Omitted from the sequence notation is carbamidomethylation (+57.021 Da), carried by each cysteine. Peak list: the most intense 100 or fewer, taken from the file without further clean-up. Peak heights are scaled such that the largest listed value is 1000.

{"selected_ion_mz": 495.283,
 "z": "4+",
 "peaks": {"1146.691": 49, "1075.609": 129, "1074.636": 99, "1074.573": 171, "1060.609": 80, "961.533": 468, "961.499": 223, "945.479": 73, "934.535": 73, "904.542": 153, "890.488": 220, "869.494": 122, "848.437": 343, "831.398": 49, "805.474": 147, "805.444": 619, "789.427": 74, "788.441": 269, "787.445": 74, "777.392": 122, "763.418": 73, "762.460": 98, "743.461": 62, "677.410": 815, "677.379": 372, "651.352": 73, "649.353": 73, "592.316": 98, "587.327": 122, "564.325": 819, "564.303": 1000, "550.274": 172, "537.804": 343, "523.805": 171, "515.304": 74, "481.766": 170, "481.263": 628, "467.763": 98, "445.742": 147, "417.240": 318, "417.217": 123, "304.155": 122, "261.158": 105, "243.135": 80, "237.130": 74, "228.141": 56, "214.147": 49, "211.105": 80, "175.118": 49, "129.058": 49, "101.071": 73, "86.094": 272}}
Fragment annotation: 175.118 = y1; 304.155 = y2; 417.240 = y3; 564.325 = y4; 677.410 = y5; 805.444 = y6; 904.542 = y7; 592.316 = b6; 890.488 = b9; 445.742 = b9 2+; 961.533 = b10; 481.263 = b10 2+; 537.804 = b11 2+; 587.327 = b12 2+; 787.445 = y6-H2O; 788.441 = y6-NH3; 243.135 = int(LE); 261.158 = int(LF); 86.094 = immonium L/I; 101.071 = immonium Q; 481.766 = b10 2+ M+1
Match: IGGQVHAVQALVQLFLER, probability 0.99
Modifications: none
Elemental formula: C90H148N26O24
Backbone bonds with an ion: 10 of 17
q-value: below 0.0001
Organism: Homo sapiens
Measured neutral mass: 1977.103 Da

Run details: Organism(s): Homo sapiens. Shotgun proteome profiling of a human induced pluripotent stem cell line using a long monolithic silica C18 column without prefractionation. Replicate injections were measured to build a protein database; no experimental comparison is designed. The protease used was trypsin. MS used: TripleTOF 5600.